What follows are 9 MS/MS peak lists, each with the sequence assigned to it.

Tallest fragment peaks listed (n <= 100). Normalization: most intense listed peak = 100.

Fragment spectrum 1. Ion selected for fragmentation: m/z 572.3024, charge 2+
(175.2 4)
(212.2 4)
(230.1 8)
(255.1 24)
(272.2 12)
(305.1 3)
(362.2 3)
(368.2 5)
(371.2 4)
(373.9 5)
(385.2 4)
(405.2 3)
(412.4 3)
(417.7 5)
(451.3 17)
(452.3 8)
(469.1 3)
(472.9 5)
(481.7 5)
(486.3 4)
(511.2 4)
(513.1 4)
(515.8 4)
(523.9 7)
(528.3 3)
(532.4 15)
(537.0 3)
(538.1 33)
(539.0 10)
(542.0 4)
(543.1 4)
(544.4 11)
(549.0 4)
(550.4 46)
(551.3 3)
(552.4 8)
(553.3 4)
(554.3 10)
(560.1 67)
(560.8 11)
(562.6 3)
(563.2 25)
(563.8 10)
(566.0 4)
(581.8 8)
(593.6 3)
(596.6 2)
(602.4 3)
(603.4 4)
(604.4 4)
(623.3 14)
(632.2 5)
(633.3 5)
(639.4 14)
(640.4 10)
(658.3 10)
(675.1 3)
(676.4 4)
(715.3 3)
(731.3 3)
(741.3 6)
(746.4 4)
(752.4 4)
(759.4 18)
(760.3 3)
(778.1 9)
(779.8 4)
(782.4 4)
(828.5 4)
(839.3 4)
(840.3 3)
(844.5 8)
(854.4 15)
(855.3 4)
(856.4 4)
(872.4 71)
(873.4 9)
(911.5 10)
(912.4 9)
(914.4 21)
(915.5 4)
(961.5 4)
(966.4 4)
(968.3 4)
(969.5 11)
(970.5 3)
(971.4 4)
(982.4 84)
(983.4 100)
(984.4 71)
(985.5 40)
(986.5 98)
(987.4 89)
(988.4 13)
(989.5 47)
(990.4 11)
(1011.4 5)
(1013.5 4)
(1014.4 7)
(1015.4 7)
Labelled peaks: 175.2 (y(1)); 255.1 (y(2)-17); 272.2 (y(2)); 362.2 (b(1)); 368.2 (y(3)-17); 385.2 (y(3)); 486.3 (y(4)); 511.2 (b(2)); 563.2 (prec-18^2); 658.3 (b(3)); 741.3 (b(4)-18); 759.4 (b(4)); 760.3 (b(4) iso1); 782.4 (y(6)); 854.4 (b(5)-18); 855.3 (b(5)-18 iso1); 872.4 (b(5)); 873.4 (b(5) iso1); 969.5 (b(6)); 970.5 (b(6) iso1)
Hits:
1) (+304.21)-GC(+45.99)FTLPR, probability 0.90
Taxon: Homo sapiens | Precursor neutral mass: 1142.590 Da | Order not shown by the fragments: none

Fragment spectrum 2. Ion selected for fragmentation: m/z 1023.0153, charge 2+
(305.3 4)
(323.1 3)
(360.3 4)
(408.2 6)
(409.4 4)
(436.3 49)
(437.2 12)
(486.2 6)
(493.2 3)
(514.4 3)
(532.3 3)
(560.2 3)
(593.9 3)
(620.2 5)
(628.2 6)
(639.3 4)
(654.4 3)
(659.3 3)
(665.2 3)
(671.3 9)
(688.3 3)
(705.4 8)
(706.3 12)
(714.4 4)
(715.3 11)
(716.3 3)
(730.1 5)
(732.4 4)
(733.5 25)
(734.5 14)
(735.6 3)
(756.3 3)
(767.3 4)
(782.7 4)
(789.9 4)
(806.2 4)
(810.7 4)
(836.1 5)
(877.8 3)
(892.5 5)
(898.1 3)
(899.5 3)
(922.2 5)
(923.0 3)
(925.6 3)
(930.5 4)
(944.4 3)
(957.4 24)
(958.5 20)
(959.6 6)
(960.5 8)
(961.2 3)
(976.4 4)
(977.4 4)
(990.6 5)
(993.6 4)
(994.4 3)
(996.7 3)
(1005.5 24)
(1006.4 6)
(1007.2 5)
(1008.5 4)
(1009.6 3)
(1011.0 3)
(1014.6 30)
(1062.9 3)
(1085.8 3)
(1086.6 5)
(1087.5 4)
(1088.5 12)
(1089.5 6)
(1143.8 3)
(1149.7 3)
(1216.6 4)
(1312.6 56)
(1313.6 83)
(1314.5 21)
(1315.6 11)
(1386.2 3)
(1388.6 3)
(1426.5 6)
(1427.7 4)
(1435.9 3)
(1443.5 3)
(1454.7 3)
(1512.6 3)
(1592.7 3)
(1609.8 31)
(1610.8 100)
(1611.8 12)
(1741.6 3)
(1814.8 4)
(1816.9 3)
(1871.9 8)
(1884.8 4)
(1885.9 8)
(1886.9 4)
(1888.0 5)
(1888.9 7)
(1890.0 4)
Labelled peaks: 408.2 (a(1)); 436.3 (b(1)); 437.2 (b(1) iso1); 705.4 (a(4)); 714.4 (y(6)-17); 715.3 (b(4)-18); 716.3 (b(4)-18 iso1); 733.5 (b(4)); 734.5 (b(4) iso1); 957.4 (y(8)); 959.6 (b(6)); 1086.6 (y(9)); 1087.5 (y(9) iso1); 1088.5 (b(7)); 1089.5 (b(7) iso1); 1312.6 (y(11)); 1512.6 (y(13)); 1592.7 (y(14)-17); 1609.8 (y(14)); 1610.8 (b(12)-18)
Hits:
1) (+304.21)-MPSIPEEPEQGELER, probability 0.98
Taxon: Homo sapiens | Precursor neutral mass: 2044.016 Da | Order not shown by the fragments: S3-I4, P5-E6, P8-R15

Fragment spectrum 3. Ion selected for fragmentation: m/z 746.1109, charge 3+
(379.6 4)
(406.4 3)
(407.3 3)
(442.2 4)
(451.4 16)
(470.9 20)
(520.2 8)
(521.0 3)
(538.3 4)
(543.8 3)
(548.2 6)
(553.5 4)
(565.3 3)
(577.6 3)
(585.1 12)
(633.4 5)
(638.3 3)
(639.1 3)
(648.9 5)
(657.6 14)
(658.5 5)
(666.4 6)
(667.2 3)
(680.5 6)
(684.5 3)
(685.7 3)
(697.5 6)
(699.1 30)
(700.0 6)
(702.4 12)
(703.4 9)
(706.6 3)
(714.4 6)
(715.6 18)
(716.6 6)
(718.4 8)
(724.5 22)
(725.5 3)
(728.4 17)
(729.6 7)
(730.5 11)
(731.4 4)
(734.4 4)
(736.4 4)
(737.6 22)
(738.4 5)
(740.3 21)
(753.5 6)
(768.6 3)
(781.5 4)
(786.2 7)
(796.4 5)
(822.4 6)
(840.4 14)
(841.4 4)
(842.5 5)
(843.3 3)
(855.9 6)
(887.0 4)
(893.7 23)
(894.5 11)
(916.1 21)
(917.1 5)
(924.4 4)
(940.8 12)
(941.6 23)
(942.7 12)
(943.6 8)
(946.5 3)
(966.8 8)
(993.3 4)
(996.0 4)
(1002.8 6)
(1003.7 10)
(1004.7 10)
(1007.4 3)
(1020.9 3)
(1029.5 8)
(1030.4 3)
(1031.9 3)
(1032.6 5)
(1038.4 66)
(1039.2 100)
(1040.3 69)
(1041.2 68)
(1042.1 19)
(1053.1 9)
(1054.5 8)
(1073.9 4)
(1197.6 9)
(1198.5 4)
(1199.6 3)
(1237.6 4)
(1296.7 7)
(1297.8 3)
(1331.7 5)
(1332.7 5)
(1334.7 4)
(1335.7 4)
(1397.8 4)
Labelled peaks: 406.4 (b(1)); 451.4 (y(1)); 470.9 (y(3)^2); 585.1 (y(5)^2); 666.4 (b(3)); 667.2 (b(3) iso1); 699.1 (y(7)^2); 740.3 (prec-18^3); 753.5 (b(4)); 822.4 (b(5)-18); 840.4 (b(5)); 841.4 (b(5) iso1); 842.5 (y(10)^2); 893.7 (b(11)^2); 916.1 (y(11)^2); 940.8 (y(3)); 1197.6 (b(8)); 1198.5 (b(8) iso1); 1296.7 (b(9)); 1297.8 (b(9) iso1)
Hits:
1) (+304.21)-TFLSSPMEVGK(+304.21)K(+304.21), probability 0.99
Taxon: Homo sapiens | Precursor neutral mass: 2235.311 Da | Order not shown by the fragments: P6-M7, G10-K11

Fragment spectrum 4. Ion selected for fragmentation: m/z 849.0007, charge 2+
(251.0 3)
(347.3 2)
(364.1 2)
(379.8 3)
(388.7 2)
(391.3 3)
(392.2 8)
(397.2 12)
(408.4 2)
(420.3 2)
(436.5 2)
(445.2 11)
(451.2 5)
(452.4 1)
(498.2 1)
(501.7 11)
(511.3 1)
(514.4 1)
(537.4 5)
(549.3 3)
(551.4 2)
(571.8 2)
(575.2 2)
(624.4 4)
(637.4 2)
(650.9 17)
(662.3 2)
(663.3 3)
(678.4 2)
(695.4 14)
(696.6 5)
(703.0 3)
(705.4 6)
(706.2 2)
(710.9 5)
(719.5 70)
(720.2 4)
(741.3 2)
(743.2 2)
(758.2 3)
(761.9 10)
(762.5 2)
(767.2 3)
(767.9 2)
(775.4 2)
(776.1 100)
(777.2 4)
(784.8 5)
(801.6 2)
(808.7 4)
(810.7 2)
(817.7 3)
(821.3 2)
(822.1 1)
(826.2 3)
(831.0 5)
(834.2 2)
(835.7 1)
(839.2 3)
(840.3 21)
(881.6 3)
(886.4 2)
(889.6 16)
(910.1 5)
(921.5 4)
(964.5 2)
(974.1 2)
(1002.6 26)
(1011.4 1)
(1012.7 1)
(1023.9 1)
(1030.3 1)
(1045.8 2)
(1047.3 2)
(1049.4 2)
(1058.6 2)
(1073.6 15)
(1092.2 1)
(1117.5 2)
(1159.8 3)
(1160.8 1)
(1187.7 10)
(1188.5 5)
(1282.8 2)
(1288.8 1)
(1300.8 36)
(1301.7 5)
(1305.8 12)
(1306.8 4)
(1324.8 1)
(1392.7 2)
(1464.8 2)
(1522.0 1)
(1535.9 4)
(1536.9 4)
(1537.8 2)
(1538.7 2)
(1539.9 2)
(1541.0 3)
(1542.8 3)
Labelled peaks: 392.2 (b(1)); 397.2 (y(3)); 624.4 (y(5)); 663.3 (b(4)); 678.4 (y(6)-17); 695.4 (y(6)); 719.5 (b(11)^2); 776.1 (b(12)^2); 840.3 (prec-18^2); 889.6 (b(6)); 921.5 (y(8)); 1002.6 (b(7)); 1073.6 (b(8)); 1159.8 (a(9)); 1187.7 (b(9)); 1188.5 (b(9) iso1); 1282.8 (b(10)-18); 1300.8 (b(10)); 1301.7 (b(10) iso1); 1305.8 (y(12)); 1306.8 (y(12) iso1)
Hits:
1) (+304.21)-SPSSLLIANLHLQ, probability 0.99
Taxon: Homo sapiens | Precursor neutral mass: 1695.987 Da | Order not shown by the fragments: P2-S4

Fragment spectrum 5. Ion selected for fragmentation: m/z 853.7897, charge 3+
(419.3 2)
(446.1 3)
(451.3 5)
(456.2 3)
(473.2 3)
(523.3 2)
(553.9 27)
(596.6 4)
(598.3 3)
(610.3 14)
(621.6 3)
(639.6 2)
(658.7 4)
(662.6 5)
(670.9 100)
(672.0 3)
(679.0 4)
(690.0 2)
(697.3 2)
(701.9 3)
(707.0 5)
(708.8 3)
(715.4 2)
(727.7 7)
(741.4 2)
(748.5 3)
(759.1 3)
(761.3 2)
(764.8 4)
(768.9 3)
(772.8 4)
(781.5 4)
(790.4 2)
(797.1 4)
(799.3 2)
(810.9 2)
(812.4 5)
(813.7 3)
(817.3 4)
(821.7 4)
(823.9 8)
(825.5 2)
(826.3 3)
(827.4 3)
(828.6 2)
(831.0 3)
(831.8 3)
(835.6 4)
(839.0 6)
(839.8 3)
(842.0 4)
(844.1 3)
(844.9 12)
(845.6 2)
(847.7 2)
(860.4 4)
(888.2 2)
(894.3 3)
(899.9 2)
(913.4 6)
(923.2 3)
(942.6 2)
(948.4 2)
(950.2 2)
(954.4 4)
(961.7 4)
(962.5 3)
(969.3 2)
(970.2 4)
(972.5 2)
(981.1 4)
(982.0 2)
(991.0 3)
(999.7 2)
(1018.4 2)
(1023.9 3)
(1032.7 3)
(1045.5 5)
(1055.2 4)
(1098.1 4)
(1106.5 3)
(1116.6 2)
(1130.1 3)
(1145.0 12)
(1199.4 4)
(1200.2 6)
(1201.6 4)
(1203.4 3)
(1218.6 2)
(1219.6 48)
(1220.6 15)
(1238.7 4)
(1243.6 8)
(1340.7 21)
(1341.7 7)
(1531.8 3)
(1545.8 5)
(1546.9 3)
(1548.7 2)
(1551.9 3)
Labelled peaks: 553.9 (b(7)^2); 610.3 (b(3)-18 or b(8)^2); 670.9 (y(12)^2); 741.4 (b(4)); 948.4 (y(8)); 1045.5 (y(9)); 1106.5 (b(7)); 1145.0 (b(18)^2); 1219.6 (b(8)); 1220.6 (b(8) iso1); 1243.6 (y(11)); 1340.7 (y(12)); 1341.7 (y(12) iso1)
Hits:
1) (+304.21)-HVSISYDIPPTPGNTYQIPR, probability 0.99
Taxon: Homo sapiens | Precursor neutral mass: 2558.347 Da | Order not shown by the fragments: H1-I4, S5-D7, P10-T11, G13-I18, P19-R20

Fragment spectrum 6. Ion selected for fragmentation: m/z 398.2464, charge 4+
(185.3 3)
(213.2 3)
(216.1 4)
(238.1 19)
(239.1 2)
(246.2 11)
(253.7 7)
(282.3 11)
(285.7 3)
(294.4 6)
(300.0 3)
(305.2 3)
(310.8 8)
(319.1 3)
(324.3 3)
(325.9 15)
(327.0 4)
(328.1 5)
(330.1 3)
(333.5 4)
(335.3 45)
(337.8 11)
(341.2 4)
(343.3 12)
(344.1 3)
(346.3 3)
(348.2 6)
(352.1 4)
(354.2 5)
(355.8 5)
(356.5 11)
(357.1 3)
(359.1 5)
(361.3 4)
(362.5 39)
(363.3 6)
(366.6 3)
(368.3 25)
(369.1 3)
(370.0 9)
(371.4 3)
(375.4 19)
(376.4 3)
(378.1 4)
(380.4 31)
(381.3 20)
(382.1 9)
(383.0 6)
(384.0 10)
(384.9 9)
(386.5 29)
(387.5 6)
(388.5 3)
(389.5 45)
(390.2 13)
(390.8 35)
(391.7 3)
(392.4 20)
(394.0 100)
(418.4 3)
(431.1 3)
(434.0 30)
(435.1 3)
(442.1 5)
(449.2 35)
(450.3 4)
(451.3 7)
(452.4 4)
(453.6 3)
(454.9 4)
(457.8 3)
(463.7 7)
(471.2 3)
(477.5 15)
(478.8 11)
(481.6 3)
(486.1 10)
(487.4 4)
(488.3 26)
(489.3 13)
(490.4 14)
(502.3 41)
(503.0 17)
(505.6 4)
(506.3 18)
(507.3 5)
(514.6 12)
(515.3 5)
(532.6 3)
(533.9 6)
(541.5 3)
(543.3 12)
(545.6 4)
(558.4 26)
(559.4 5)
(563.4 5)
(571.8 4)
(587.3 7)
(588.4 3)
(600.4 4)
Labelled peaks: 246.2 (y(2)); 375.4 (y(3)); 376.4 (y(3) iso1); 394.0 (prec-18^4); 434.0 (b(2)^2); 449.2 (b(6)^3); 488.3 (y(4)); 502.3 (b(3)^2); 587.3 (y(5)); 588.4 (y(5) iso1)
Hits:
1) (+304.21)-EK(+304.21)HVLEAR, probability 0.85
2) something else, probability 0.15
Taxon: Homo sapiens | Precursor neutral mass: 1588.956 Da | Order not shown by the fragments: E1-K2, A7-R8

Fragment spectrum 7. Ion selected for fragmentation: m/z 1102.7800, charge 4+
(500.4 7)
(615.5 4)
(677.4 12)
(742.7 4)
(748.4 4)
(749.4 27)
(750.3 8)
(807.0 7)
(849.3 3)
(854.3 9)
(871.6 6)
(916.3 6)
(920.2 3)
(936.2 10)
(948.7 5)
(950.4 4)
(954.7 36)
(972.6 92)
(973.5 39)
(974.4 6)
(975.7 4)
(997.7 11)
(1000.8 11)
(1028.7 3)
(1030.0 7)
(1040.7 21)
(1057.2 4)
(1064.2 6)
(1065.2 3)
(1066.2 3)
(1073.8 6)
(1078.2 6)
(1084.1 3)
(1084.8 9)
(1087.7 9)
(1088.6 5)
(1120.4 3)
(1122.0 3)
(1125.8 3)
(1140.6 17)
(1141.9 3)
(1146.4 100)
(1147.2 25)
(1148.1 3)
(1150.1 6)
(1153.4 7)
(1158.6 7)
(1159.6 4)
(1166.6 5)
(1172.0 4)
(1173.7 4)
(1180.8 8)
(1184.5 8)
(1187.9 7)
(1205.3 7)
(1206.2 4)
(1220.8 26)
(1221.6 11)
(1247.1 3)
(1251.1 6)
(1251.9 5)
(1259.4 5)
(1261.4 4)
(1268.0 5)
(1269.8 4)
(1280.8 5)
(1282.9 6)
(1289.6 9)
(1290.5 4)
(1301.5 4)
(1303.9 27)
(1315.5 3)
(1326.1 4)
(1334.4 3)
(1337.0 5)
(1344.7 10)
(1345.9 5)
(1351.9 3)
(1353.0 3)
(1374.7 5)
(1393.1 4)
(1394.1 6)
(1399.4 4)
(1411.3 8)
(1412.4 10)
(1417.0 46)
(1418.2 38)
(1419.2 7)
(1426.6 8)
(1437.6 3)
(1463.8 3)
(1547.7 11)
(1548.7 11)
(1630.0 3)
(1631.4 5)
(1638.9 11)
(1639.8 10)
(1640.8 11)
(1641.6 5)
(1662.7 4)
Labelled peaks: 500.4 (y(4)); 615.5 (y(5)); 749.4 (b(4)); 750.3 (b(4) iso1); 854.3 (b(15)^3); 936.2 (b(11)^2); 954.7 (b(18)^3); 972.6 (y(8)); 973.5 (y(8) iso1); 997.7 (b(19)^3); 1000.8 (b(12)^2); 1040.7 (b(20)^3); 1087.7 (y(9)); 1088.6 (y(9) iso1); 1146.4 (b(23)^3); 1158.6 (y(10)); 1159.6 (y(10) iso1); 1205.3 (y(19)^2); 1220.8 (y(27)^3); 1269.8 (y(20)^2); 1280.8 (b(15)^2); 1289.6 (y(11)); 1290.5 (y(11) iso1); 1303.9 (b(27)^3); 1334.4 (y(21)^2); 1412.4 (b(30)^3); 1547.7 (y(13)); 1548.7 (y(13) iso1); 1662.7 (y(14))
Hits:
1) (+304.21)-EEADGNK(+304.21)MEEEEGAK(+304.21)GEDEEMADPMEDVIIR, probability 0.99
Taxon: Homo sapiens | Precursor neutral mass: 4407.091 Da | Order not shown by the fragments: E1-D4, G5-E10, G13-K15, G16-E17, P24-E26, V28-I30

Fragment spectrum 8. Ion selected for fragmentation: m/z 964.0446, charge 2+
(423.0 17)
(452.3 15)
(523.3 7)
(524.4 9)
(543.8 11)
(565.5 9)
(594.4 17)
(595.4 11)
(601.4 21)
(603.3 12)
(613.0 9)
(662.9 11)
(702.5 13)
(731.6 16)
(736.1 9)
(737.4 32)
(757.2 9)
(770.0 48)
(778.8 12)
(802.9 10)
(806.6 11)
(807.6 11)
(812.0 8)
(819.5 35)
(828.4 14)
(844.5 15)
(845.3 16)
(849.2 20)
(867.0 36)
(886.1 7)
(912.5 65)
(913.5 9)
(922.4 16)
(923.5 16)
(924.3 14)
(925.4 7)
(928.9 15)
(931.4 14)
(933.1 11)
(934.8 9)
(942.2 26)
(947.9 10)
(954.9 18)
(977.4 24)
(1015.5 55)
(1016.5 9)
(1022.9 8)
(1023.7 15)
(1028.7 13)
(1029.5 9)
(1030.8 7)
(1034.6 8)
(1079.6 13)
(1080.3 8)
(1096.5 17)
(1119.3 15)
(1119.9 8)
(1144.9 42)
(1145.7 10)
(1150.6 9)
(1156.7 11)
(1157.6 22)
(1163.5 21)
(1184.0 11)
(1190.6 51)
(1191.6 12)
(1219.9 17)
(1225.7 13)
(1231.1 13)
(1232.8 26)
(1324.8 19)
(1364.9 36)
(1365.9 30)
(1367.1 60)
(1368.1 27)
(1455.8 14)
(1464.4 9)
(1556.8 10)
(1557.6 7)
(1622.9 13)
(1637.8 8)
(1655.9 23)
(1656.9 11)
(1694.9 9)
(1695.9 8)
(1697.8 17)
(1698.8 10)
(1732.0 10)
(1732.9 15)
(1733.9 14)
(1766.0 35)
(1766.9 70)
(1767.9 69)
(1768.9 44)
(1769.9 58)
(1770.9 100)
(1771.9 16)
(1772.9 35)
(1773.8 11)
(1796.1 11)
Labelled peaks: 603.3 (y(5)); 702.5 (y(6)); 737.4 (b(1)); 912.5 (y(8)); 913.5 (y(8) iso1); 954.9 (prec-18^2); 1015.5 (b(3)); 1016.5 (b(3) iso1); 1190.6 (y(10)); 1191.6 (y(10) iso1); 1225.7 (b(5)); 1324.8 (b(6)); 1455.8 (b(7)); 1556.8 (b(8)); 1557.6 (b(8) iso1); 1637.8 (b(9)-18); 1655.9 (b(9)); 1656.9 (b(9) iso1)
Hits:
1) (+304.21)-K(+304.21)C(+45.99)EPIVMTVPR, probability 0.99
Taxon: Homo sapiens | Precursor neutral mass: 1926.075 Da | Order not shown by the fragments: C2-E3, P4-I5, P10-R11

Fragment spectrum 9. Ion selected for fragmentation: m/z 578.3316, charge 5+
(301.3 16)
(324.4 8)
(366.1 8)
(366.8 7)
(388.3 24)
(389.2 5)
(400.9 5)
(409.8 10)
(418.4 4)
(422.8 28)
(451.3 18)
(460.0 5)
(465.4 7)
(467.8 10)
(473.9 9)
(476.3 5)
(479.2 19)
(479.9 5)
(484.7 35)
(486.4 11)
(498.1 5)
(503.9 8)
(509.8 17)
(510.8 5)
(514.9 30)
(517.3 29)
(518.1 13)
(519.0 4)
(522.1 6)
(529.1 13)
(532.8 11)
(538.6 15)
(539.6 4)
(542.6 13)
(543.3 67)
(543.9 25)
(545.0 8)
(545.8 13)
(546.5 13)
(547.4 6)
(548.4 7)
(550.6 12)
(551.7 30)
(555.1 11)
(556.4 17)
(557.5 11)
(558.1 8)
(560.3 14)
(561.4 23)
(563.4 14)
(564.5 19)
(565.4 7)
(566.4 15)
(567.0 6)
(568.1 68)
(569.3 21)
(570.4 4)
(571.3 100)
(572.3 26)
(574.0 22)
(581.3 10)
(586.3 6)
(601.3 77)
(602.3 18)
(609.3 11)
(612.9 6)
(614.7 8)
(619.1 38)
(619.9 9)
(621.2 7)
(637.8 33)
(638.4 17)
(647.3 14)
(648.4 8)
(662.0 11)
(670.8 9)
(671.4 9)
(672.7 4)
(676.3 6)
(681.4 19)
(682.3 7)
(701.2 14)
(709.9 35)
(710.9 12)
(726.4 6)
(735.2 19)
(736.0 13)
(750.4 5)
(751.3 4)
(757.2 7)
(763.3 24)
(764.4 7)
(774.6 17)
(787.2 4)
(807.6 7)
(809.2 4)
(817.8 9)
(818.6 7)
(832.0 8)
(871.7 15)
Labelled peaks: 514.9 (b(7)^2); 543.3 (b(8)^2); 566.4 (a(3)); 601.3 (y(5)); 602.3 (y(5) iso1); 670.8 (b(11)^2); 709.9 (y(11)^2); 774.6 (y(12)^2); 871.7 (b(16)^2)
Hits:
1) (+304.21)-FAAHLIAGAPSEGSGALK(+304.21)PELSR, probability 0.99
Taxon: Homo sapiens | Precursor neutral mass: 2886.622 Da | Order not shown by the fragments: F1-A7, A9-S11, G13-A16, L17-K18, P19-R23

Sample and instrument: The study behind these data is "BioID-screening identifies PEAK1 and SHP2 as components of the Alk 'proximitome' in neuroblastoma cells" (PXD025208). Taxon: Homo sapiens. Sample conditions: strain: neuroblastoma cell line expressing inducible ALK-BirA*; material: cells; extract: streptavidin pull-down of biotinylated proteins. The enzyme used for digestion was trypsin. MS/MS on Orbitrap Fusion Lumos, fragmentation by CID. MS2 resolution: low (0.5 m/z tolerance).